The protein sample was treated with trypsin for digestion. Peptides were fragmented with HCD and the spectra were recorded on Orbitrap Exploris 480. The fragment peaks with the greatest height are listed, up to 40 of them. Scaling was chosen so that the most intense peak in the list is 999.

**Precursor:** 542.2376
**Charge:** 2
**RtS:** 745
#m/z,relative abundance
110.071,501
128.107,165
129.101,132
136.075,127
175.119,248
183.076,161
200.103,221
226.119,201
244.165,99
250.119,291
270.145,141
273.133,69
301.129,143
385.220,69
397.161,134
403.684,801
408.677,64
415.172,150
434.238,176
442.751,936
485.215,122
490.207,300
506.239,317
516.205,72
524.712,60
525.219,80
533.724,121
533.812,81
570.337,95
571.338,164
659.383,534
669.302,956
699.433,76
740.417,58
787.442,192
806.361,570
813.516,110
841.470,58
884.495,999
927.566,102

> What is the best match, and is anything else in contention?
{"NYHYCVER": "high"}

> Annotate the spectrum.
110.071,immonium H
136.075,immonium Y
175.119,y1
250.119,a2
273.133,YH-CO internal
301.129,YH internal
385.220,y3-H2O
397.161,b3-H2O
403.684,y6^2+
415.172,b3
485.215,y7^2+
506.239,y4
533.724,p-NH3^2+
669.302,y5
806.361,y6

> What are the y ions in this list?
y1, y4, y5, y6 and y7.

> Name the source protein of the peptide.
S-adenosylmethionine-dependent methyltransferase domain-containing protein (Amuc_1977, B2UNS4), residues 4 to 11.